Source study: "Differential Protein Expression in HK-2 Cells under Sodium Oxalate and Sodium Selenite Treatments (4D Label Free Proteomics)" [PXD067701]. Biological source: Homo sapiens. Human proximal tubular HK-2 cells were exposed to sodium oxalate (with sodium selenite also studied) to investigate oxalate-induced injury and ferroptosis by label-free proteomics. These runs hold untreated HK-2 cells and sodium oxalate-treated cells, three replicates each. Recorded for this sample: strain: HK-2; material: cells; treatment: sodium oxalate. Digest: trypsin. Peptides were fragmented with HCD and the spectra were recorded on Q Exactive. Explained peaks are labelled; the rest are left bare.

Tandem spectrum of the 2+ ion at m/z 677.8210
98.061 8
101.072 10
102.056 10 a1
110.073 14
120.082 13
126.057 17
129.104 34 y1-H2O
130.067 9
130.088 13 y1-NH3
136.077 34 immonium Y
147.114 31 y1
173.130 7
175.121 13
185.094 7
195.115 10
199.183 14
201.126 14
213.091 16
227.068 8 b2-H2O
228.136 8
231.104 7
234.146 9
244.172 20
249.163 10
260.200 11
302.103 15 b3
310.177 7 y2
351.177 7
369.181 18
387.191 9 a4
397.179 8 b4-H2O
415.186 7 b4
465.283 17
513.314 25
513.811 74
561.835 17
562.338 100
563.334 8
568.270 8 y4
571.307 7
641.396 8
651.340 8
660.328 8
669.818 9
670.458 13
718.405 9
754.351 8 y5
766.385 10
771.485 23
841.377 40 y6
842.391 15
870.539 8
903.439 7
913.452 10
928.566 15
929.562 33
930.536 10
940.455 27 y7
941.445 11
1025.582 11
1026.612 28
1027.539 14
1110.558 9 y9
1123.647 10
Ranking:
- EDGLVSWEEYK (confidence 99%)
Matched intensity: 26%
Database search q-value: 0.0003
Taxon: Homo sapiens
Measured neutral mass: 1353.627 Da
Order not shown by the fragments: E1-D2